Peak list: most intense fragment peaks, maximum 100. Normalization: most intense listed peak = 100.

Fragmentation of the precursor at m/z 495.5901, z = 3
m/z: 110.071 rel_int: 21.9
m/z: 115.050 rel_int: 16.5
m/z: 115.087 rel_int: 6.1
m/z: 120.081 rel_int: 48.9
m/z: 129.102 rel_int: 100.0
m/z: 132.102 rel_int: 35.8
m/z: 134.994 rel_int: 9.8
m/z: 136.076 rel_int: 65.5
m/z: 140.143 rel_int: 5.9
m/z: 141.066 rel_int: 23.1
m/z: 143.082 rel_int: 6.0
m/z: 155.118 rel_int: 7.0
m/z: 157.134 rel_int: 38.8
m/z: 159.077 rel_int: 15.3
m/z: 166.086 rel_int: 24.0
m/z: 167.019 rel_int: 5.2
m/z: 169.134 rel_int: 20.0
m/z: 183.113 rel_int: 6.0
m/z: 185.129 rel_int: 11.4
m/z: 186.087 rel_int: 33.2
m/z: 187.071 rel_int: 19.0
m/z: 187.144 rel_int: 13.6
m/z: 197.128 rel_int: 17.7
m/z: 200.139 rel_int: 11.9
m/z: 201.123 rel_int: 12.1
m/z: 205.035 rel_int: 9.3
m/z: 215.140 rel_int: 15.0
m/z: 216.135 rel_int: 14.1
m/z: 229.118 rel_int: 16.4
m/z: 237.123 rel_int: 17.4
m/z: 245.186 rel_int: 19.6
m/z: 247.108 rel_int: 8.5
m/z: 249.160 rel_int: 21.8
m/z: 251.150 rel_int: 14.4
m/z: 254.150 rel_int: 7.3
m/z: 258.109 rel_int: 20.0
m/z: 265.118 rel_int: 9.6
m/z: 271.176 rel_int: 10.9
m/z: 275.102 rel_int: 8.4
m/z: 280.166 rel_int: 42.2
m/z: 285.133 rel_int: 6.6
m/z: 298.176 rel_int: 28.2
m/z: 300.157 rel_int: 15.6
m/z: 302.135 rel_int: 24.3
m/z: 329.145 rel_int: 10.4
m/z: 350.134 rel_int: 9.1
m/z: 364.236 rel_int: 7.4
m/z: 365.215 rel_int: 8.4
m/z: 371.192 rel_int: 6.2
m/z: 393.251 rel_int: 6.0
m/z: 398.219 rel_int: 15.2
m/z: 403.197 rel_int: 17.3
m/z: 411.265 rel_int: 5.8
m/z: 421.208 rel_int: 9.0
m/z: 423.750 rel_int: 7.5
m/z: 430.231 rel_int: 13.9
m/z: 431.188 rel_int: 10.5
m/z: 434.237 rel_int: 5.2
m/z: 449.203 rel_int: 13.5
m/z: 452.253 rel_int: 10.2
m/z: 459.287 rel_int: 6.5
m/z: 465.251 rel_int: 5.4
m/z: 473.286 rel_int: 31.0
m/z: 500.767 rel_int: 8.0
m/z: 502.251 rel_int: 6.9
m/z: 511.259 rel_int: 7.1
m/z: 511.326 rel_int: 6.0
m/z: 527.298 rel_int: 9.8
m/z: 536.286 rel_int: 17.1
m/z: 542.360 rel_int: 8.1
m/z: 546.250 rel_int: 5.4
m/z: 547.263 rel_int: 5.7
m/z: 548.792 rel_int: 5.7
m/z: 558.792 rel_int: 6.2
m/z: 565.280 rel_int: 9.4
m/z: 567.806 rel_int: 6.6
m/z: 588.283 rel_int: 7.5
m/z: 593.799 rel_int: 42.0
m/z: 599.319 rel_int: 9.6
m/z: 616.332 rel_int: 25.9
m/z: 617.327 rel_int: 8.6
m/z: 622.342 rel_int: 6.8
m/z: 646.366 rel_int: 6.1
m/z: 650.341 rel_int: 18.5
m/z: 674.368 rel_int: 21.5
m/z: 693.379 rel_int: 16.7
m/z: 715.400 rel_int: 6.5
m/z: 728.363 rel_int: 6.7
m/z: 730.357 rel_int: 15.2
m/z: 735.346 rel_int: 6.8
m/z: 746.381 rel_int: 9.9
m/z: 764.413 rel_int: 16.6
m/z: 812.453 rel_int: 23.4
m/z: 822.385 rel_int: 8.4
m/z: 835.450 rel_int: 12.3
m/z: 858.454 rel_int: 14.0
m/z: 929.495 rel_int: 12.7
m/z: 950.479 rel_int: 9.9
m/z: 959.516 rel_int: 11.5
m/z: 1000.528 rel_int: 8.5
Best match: GGALDAAAKMFSKAF, very strong
Calculated monoisotopic mass: 1483.7493 Da
Error: -0.6 ppm
From protein: ATP-citrate synthase (ACLY, P53396)
Location: 936-950
Organism: Homo sapiens
Neutral mass: 1483.748 Da
Order not fixed by the main ion series: none
Peak assignments: 115.050 (b(2)), 120.081 (immonium F), 166.086 (y(1)), 183.113 (y(3)++), 186.087 (b(3)), 237.123 (y(2)), 258.109 (internal-DAA), 271.176 (internal-AAK), 300.157 (internal-ALD), 329.145 (internal-DAAA), 365.215 (y(3)), 371.192 (internal-ALDA), 434.237 (y(4)-H2O), 452.253 (y(4)), 465.251 (y(8)++), 500.767 (y(9)++), 536.286 (y(10)++), 593.799 (y(11)++), 599.319 (y(5)), 650.341 (y(12)++), 730.357 (y(6)), 858.454 (y(7)), 929.495 (y(8)), 1000.528 (y(9))

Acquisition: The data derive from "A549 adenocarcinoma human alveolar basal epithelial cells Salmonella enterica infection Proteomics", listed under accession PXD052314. The study covers Escherichia coli and Homo sapiens. Conditions of this sample: strain: A549; material: cells. Prep note: protease digestion skipped. The measurements used Orbitrap Exploris 480 as the mass spectrometer and HCD for fragmentation.